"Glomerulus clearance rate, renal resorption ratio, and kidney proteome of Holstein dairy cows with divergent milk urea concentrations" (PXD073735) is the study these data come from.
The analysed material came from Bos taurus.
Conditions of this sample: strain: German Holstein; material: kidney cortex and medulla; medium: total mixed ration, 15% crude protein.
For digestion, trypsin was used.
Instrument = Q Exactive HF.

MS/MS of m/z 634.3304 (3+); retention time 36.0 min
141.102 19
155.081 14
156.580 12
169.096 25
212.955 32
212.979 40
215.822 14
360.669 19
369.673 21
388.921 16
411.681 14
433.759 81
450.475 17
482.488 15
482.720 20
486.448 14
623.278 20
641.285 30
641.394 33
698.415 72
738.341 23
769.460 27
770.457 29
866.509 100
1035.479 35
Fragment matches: 866.509 (y9); 433.759 (y9²⁺); 698.415 (y7); 1035.479 (b10); 641.394 (y6); 641.285 (b6); 769.460 (y8); 169.096 (int(AP)); 738.341 (b7); 369.673 (b7²⁺); 482.720 (b9²⁺); 623.278 (b6-H2O); 360.669 (b7-H2O²⁺); 141.102 (int(AP-CO)); 155.081 (int(GP))
Candidate sequences: {"LTHSDSPPEAPAGPLGQVK": 0.90}
Theoretical neutral mass: 1899.9690 Da
Precursor mass error: +0.2 ppm
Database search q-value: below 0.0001
Source protein: Extended synaptotagmin-1 (ESYT1, A0AAF6DMB5)
Residues: 970-988
Species: Bos taurus
Measured neutral mass: 1899.969 Da
Residues whose order the peaks leave open: L1-S6, P8-E9, P14-K19